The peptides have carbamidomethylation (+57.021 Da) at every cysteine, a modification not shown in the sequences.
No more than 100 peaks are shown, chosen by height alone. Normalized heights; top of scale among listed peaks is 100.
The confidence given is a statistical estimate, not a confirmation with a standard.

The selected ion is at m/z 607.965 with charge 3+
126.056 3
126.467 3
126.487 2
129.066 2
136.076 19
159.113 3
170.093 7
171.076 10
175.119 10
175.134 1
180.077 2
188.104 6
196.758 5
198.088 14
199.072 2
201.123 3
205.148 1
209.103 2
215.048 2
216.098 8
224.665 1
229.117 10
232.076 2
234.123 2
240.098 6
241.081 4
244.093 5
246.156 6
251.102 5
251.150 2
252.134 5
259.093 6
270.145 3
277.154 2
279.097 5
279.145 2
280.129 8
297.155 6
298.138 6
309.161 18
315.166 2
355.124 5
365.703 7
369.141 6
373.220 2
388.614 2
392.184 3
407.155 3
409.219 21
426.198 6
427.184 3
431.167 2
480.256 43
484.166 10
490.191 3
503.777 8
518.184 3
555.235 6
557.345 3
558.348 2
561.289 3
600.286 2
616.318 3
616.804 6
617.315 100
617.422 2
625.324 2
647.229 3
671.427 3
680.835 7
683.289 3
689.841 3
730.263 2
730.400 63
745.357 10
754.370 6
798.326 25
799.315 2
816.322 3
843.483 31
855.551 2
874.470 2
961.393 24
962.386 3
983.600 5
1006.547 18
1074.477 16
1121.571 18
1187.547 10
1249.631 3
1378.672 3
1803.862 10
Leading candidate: QSVEEQDYLIHAYAR
Est. probability: 0.99
PTMs: none; Elemental formula: C80H120N22O27; Neutral mass: 1820.873 Da
Marked peaks:
136.076 → Imm-Y
175.119 → y1
188.104 → a2
198.088 → b2-H2O
199.072 → b2-NH3
201.123 → internal VE-CO
209.103 → internal HA
216.098 → b2
229.117 → internal VE
241.081 → internal EE-H2O
244.093 → internal QD
246.156 → y2
251.102 → internal DY-CO
251.150 → internal IH
259.093 → internal EE
277.154 → internal YL
279.097 → internal DY
297.155 → b3-H2O
298.138 → b3-NH3
309.161 → y5²⁺
315.166 → b3
365.703 → y6²⁺
392.184 → internal DYL
407.155 → internal QDY
409.219 → y3
426.198 → b4-H2O
427.184 → b4-NH3
480.256 → y4
503.777 → y8²⁺
555.235 → b5-H2O
561.289 → y9²⁺
600.286 → y5-NH3
616.318 → y10-H2O²⁺
616.804 → y10-NH3²⁺
617.315 → y5
625.324 → y10²⁺
680.835 → y11-H2O²⁺
689.841 → y11²⁺
730.400 → y6
745.357 → y12-H2O²⁺
798.326 → b7-H2O
799.315 → b7-NH3
843.483 → y7
961.393 → b8-H2O
1006.547 → y8
1074.477 → b9-H2O
1121.571 → y9
1187.547 → b10-H2O
1249.631 → y10
1378.672 → y11

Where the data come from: The specimen is from Sordaria macrospora. Conditions of this sample: strain: R19027 (wild type); genotype: wild type; genome: PRJNA391581; material: mycelium; time: 7 days; medium: BMM liquid medium; method: trypsin digestion, pH 8. Protein cleavage by trypsin.